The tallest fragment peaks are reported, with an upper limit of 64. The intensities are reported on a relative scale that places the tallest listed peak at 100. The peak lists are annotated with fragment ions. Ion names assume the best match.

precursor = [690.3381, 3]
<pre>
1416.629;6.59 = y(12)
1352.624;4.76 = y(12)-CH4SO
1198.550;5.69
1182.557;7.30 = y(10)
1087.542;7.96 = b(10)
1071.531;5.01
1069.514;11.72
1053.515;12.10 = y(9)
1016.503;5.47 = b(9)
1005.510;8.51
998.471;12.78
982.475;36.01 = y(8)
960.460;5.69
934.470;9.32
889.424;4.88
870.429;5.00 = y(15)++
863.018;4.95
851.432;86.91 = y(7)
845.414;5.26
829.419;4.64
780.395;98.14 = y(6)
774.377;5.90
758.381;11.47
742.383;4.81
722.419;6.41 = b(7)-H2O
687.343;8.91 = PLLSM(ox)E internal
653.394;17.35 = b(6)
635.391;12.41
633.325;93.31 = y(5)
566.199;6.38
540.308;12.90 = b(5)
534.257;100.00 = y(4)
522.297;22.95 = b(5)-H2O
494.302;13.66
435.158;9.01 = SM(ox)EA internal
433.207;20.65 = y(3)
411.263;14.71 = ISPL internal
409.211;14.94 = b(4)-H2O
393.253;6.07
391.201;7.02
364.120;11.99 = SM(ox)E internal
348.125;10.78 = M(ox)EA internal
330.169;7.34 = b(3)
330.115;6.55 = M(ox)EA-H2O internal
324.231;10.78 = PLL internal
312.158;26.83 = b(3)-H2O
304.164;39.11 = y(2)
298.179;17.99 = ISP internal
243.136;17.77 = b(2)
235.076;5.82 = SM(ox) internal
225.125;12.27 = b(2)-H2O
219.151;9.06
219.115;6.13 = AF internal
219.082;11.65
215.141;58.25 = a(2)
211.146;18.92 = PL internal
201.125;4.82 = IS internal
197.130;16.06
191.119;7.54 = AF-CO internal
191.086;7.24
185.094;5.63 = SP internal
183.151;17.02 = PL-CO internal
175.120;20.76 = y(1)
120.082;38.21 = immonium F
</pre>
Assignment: EISPLLSM(ox)EAMAFVTEER
Match probability: 98%
PTMs: oxidation on M8
Molecular formula: C89H145N21O31S2
Theoretical neutral mass: 2067.9857 Da
Bond coverage: 14 of 17
Protein's organism: Homo sapiens
Stretches of unproven order: E1-I2, P4-L5, S7-M8

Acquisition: Sample from Homo sapiens. Digestion was done with trypsin. Fragment ions were generated by HCD.